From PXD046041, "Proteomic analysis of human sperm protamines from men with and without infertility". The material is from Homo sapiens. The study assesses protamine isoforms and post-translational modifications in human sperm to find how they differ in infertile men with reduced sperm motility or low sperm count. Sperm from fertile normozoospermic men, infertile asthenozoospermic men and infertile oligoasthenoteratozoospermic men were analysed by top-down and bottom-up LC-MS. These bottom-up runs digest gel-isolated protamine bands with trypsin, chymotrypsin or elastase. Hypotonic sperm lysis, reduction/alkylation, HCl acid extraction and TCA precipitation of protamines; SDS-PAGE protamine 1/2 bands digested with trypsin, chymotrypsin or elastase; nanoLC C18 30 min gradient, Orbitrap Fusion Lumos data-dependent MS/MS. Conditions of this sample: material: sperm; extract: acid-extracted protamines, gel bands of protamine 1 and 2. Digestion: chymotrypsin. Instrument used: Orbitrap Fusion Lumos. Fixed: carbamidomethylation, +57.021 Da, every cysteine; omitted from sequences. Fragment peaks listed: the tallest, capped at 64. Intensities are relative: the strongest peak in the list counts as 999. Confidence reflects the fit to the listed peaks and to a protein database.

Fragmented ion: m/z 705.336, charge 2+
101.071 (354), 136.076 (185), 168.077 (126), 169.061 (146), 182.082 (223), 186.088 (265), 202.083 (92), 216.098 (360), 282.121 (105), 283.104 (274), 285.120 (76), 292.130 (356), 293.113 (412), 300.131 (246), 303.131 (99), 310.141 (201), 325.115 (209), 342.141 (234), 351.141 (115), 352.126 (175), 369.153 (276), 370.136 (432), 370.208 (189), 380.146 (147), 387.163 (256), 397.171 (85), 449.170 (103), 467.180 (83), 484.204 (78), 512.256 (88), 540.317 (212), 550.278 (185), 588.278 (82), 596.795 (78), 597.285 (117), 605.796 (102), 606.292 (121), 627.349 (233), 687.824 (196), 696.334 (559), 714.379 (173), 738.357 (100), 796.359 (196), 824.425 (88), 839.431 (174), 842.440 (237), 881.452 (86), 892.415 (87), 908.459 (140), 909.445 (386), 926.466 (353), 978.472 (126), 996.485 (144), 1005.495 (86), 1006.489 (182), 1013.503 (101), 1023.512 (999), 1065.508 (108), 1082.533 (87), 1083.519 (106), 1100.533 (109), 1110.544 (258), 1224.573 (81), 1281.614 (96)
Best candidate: QGNSPSGKGISSQY
Estimated probability: 99%
Close rivals: nothing close
Molecular formula: C58H92N18O23
Monoisotopic mass: 1408.6583 Da
Intensity explained: 79%
Cleavages seen: 10 of 13
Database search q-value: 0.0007
From protein: Semenogelin-1 (SEMG1, P04279)
Specificity: one end was not made by the enzyme
Order not fixed by the main ion series: P5-S6, G7-G9
What each peak is:
101.071 354 a1
136.076 185 Y immonium
168.077 126 b2-H2O
169.061 146 b2-NH3
182.082 223 y1
186.088 265 b2
202.083 92 internal NS
216.098 360 internal SQ
282.121 105 b3-H2O
283.104 274 b3-NH3
285.120 76 internal SSQ-H2O
292.130 356 y2-H2O
293.113 412 y2-NH3
300.131 246 b3
303.131 99 internal SSQ
310.141 201 y2
325.115 209 unknown
342.141 234 unknown
351.141 115 unknown
352.126 175 unknown
369.153 276 b4-H2O
370.136 432 b4-NH3
370.208 189 internal PSGK
380.146 147 y3-NH3
387.163 256 b4
397.171 85 y3
449.170 103 unknown
467.180 83 unknown
484.204 78 y4
512.256 88 y10++
540.317 212 internal PSGKGI
550.278 185 unknown
588.278 82 unknown
596.795 78 unknown
597.285 117 y5
605.796 102 b13-H2O++
606.292 121 b13-NH3++
627.349 233 unknown
687.824 196 unknown
696.334 559 p-H2O++
714.379 173 unknown
738.357 100 b8-H2O
796.359 196 b9-NH3
824.425 88 unknown
839.431 174 y8
842.440 237 unknown
881.452 86 unknown
892.415 87 unknown
908.459 140 b10-H2O
909.445 386 b10-NH3
926.466 353 b10
978.472 126 unknown
996.485 144 b11-NH3
1005.495 86 y10-H2O
1006.489 182 y10-NH3
1013.503 101 b11
1023.512 999 y10
1065.508 108 unknown
1082.533 87 b12-H2O
1083.519 106 b12-NH3
1100.533 109 b12
1110.544 258 y11
1224.573 81 y12
1281.614 96 y13